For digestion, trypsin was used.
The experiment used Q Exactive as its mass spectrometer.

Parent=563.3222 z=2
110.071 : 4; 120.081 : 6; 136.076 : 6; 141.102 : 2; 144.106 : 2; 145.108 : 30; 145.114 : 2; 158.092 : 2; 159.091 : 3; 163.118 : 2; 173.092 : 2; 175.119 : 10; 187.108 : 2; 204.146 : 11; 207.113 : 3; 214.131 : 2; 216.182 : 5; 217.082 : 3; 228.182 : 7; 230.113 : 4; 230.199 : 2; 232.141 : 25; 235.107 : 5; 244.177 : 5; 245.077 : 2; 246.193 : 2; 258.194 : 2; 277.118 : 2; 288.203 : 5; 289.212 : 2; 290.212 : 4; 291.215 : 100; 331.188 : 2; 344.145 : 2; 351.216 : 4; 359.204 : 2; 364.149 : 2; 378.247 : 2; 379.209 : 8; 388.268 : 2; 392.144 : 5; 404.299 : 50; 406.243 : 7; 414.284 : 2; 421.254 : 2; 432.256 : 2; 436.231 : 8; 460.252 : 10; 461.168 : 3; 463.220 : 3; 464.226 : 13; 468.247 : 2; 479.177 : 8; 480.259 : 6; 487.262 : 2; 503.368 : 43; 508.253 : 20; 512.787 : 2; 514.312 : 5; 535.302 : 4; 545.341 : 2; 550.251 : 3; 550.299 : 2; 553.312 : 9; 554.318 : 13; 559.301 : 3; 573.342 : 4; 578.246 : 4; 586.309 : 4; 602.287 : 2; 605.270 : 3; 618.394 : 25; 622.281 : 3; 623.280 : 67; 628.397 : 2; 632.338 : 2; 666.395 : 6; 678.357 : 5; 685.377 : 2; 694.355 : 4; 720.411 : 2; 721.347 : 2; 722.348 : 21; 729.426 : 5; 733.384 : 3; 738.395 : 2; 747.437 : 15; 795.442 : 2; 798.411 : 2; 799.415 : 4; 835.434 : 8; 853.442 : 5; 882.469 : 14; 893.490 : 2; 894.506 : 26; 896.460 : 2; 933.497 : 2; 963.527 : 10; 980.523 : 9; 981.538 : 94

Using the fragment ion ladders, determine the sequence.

Precursor at m/z 563.3222 and 2+, hence neutral mass 1124.630 Da.

Beginning at water plus a proton (19.018), read the y ions from the C-terminus:
y1 291.215: +272.197 = K(+144.10)
y2 404.299: +113.084 = L/I
y3 503.368: +99.069 = V
y4 618.394: +115.026 = D
y5 747.437: +129.043 = E
y6 894.506: +147.069 = F
Last y ion to MH+: 231.13 = S with the terminal +144.10

Stepping through the b ions from the N-terminus, beginning from a proton (1.007):
b1 232.141: +231.134 = S with the terminal +144.10
b2 379.209: +147.068 = F
b3 508.253: +129.044 = E
b4 623.280: +115.027 = D
b5 722.348: +99.068 = V
b6 835.434: +113.086 = L/I
How far from the last b ion to MH+ minus water? 272.19 = K(+144.10)

The matched peptide is [iTRAQ4plex]-SFEDVLK[iTRAQ4plex], calculated mass 1124.632 Da. The mass differences alone cannot distinguish L from I.

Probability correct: 0.98
Peaks accounted for: 291.215 y1+; 623.280 b4+; 404.299 y2+; 503.368 y3+; 145.108 intact tag; 894.506 y6+; 618.394 y4+; 232.141 b1+; 722.348 b5+; 508.253 b3+; 747.437 y5+; 554.318 precursor-H2O++; 204.146 a1+; 379.209 b2+; 835.434 b6+; 120.081 imm. F; 480.259 a3+; 729.426 y5-H2O+; 392.144 internal FED; 694.355 a5+; 351.216 a2+; 605.270 b4-H2O+; 217.082 internal ED-CO; 245.077 internal ED; 344.145 internal EDV; 277.118 internal FE